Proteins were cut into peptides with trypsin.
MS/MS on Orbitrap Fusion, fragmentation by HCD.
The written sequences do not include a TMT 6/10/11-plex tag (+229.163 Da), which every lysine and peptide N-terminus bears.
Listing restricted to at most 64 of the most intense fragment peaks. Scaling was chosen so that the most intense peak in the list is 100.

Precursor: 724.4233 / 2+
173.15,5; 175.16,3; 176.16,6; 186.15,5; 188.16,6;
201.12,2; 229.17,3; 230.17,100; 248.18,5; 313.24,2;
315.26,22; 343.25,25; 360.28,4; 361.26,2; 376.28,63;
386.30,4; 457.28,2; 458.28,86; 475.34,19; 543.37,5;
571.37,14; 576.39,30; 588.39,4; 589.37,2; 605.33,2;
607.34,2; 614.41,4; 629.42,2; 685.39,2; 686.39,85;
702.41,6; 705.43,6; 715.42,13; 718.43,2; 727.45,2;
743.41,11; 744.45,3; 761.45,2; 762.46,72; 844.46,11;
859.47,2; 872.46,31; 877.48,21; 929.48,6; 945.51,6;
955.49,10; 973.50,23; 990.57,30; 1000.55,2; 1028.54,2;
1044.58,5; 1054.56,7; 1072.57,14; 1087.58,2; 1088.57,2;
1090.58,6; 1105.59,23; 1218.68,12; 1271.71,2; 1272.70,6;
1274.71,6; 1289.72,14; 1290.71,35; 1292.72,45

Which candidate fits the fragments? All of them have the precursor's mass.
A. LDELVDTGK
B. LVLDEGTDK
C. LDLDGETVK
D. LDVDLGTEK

C - LDLDGETVK. Matched b and y ions: 6 for A, 4 for B, 16 for C and 6 for D.

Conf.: 99%
Ions assigned: {"int TV": 201.12, "whole tag": 230.17, "a1": 315.26, "b1": 343.25, "y1": 376.28, "b2": 458.28, "y2": 475.34, "a3": 543.37, "b3": 571.37, "y3": 576.39, "b4": 686.39, "y4": 705.43, "p-18^2+": 715.42, "b5": 743.41, "y5-18": 744.45, "y5": 762.46, "a6": 844.46, "y6-18": 859.47, "b6": 872.46, "y6": 877.48, "a7": 945.51, "b7-18": 955.49, "b7": 973.50, "y7": 990.57, "a8": 1044.58, "b8-18": 1054.56, "b8": 1072.57, "y8-18": 1087.58, "y8-17": 1088.57, "y8": 1105.59}